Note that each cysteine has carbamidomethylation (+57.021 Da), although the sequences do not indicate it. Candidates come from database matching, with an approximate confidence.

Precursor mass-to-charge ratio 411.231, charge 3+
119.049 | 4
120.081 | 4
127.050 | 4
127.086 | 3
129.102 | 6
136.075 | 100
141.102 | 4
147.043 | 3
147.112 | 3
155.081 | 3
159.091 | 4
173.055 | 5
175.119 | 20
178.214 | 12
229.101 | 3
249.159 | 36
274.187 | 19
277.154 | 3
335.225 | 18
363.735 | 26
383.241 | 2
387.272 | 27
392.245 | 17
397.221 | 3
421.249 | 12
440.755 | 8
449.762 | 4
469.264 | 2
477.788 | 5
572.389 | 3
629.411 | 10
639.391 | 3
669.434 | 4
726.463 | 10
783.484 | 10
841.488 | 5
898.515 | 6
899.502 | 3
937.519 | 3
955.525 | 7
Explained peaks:
175.119  y1+ +R
274.187  y2+ +V
387.272  y3+ +L
629.411  y4+ +K(+114.04)
726.463  y5+ +P
363.735  y5++
783.484  y6+ +G
392.245  y6++
898.515  y7+ +D
449.762  y7++
955.525  y8+ +G
277.154  b2+ +YL
440.755  y7-H2O++
937.519  y8-H2O+
469.264  y8-H2O++
249.159  a2+
127.086  int. GP-CO
155.081  int. GP
173.055  int. GD
397.221  int. GPK(+114.04)
136.075  immonium Y
Peptide call: YLGDGPK(+114.04)LVR
Match probability: 99%
Molecular formula: C55H90N16O16; Theoretical neutral mass: 1230.6721 Da; Intensity explained: 76%; Bonds covered: 8 of 9; Neutral mass: 1230.671 Da

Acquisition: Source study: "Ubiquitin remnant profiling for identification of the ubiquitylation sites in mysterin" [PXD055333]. The sample originates from Homo sapiens. Experimental condition: strain: HEK293T; material: cells; genotype: mysterin wild type overexpression; extract: K-ε-GG ubiquitin remnant peptide enrichment. Cleaved with trypsin. How were the spectra acquired? On Orbitrap Fusion Lumos, using HCD.